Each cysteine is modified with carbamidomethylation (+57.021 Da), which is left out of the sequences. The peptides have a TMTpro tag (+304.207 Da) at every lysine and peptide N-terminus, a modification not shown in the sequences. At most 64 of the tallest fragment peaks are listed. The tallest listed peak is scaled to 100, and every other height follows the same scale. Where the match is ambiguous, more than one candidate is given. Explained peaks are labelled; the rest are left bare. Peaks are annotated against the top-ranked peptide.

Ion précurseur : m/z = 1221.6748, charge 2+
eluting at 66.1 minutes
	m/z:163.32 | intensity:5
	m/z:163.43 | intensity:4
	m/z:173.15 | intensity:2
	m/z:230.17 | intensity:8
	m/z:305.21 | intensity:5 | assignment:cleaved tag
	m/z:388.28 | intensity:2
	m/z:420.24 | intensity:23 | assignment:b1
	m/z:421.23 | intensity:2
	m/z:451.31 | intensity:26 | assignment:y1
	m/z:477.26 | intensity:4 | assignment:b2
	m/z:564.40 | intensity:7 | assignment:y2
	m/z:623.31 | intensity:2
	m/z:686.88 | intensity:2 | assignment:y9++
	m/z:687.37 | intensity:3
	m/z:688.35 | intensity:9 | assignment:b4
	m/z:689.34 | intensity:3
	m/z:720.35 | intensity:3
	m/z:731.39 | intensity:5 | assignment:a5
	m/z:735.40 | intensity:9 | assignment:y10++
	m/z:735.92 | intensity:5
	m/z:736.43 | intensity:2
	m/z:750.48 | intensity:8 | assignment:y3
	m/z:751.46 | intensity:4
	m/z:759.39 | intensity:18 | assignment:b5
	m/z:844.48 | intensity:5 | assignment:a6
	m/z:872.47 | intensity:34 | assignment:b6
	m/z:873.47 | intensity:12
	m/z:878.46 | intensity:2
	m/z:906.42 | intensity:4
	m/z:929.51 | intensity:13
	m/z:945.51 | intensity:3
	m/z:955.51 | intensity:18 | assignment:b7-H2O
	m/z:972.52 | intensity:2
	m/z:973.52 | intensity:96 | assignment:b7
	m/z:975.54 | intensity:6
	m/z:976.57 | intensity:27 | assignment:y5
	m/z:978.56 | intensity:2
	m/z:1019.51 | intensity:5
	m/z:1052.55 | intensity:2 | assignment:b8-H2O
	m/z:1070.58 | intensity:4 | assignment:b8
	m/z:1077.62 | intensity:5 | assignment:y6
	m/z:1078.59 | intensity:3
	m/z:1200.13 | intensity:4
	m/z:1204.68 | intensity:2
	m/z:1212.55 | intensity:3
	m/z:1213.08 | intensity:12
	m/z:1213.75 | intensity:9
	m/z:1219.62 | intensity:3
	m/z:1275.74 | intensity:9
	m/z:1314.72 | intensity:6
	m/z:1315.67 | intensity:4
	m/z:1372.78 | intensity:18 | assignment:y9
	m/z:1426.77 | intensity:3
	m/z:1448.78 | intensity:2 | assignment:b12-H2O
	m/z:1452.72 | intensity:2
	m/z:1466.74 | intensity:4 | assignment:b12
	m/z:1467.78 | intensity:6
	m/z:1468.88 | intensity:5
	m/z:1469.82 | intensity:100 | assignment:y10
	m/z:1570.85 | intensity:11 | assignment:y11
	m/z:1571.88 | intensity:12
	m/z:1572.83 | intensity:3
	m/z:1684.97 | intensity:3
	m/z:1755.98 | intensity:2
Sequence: DGPNALTPPPTTPEWIK
Certainty: 0.99
PTMs: only the fixed ones
Molecular formula: C100[13C]14H178N22[15N]4O32
Calculated mass: 2441.3452 Da
Precursor error: -4.1 ppm
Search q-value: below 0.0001
From protein: Sodium/potassium-transporting ATPase subunit alpha-1 (ATP1A1, P05023)
Residues: 75-91
Measured neutral mass: 2441.335 Da
Stretches of unproven order: P3-N4, P9-T11, P13-E14

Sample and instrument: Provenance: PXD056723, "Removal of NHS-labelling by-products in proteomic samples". Species in the dataset: Homo sapiens and Bos taurus. The study develops a post-labelling treatment to reverse over-labelling of serine, threonine and tyrosine residues by NHS-ester isobaric (TMT) reagents, aiming to improve identification and quantitation. A BSA/casein digest was treated with methanol, ammonium hydroxide, hydroxylamine or methylamine, and TMTpro-labelled Expi293 human cell peptides were quenched with Tris, hydroxylamine or methylamine, then pooled and phospho-enriched to test compatibility with phosphopeptides. Recorded for this sample: strain: Expi293; material: cell line tryptic peptides; treatment: Tris quench. The digest was prepared with trypsin. Recorded with HCD fragmentation (instrument: Orbitrap Ascend).